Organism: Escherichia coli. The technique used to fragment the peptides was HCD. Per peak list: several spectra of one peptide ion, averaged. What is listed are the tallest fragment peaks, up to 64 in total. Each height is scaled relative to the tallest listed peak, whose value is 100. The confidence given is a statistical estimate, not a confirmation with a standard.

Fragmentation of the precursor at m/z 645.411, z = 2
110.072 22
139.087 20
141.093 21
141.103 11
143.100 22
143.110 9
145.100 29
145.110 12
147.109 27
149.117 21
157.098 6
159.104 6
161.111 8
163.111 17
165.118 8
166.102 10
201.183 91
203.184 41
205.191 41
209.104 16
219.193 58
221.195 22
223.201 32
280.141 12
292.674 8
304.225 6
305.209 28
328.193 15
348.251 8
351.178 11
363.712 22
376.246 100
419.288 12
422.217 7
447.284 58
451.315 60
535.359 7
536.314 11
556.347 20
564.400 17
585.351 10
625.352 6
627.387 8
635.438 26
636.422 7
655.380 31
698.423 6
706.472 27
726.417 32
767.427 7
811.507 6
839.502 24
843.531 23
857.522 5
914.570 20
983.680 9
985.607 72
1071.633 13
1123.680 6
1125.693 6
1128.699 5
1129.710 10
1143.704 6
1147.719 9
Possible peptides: {"(itraq8)-AAHAAIK(itraq8)": "99%"}
Modifications: an iTRAQ 8-plex tag on the N-terminus and an iTRAQ 8-plex tag on K7 | Formula: C44[13C]14H100N16[15N]2O14 | Calculated mass: 1288.8077 Da | Cleavages seen: 6 of 6 | From protein: Adenylosuccinate lyase (purB, P0AB89) | Protein positions: 48-54 | Protein's organism: Escherichia coli
Identified fragments: immonium H 110.072, int AHA 280.141, intact tag 305.209, b4++ 328.193, a1 348.251, int AHAA 351.178, b5++ 363.712, b1 376.246, a2 419.288, b2 447.284, y1 451.315, a3 556.347, y2 564.400, a4 627.387, y3 635.438, b4 655.380, a5 698.423, y4 706.472, b5 726.417, a6 811.507, b6 839.502, y5 843.531, y6 914.570